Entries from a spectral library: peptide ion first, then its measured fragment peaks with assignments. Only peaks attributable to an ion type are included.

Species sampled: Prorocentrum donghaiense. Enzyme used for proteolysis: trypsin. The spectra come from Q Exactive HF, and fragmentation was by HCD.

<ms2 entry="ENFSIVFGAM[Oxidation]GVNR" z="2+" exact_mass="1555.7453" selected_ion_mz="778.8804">
<masses>120.081 803.414 902.481 867.413 244.092 966.482 720.345 656.347 460.180 175.119 226.082 185.164 391.158 1102.598 1015.567 373.149 173.129 217.097 201.123 1166.602 573.266 445.256 1079.563 289.161 235.107 478.194 262.118 207.112 592.284 216.097 102.055 104.053 183.113 213.158 234.123 663.323</masses>
<heights>100 82 75 74 72 60 54 47 47 45 38 37 23 23 22 20 18 17 16 16 15 13 13 13 12 11 11 11 10 10 10 9 9 9 9 9</heights>
<ann>"immonium F" "y8-CH4SO" "y9-CH4SO" "y8" "b2" "y9" "y7" "y7-CH4SO" "b4-H2O" "y1" "b2-H2O" "IV-CO internal" "b3" "y11-CH4SO" "y10-CH4SO" "b3-H2O" "SI-CO internal" "FS-H2O internal" "SI internal" "y11" "b5-H2O" "y4" "y10" "y2" "FS internal" "b4" "NF internal" "FS-CO internal" "y5" "a2" "a1" "immonium M" "SI-H2O internal" "IV internal" "NF-CO internal" "y6"</ann>
</ms2>
Assignment confidence: confident

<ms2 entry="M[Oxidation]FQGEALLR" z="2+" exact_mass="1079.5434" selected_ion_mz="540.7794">
<masses>658.388 267.116 120.081 175.118 786.447 472.325 769.424 101.071 288.203 359.171 401.287 295.109 933.521</masses>
<heights>100 85 76 73 72 35 20 19 17 16 16 14 14</heights>
<ann>"y6" "a2" "immonium F" "y1" "y7" "y4" "y7-NH3" "immonium Q" "y2" "b3-CH4SO" "y3" "b2" "y8"</ann>
</ms2>
Assignment confidence: confident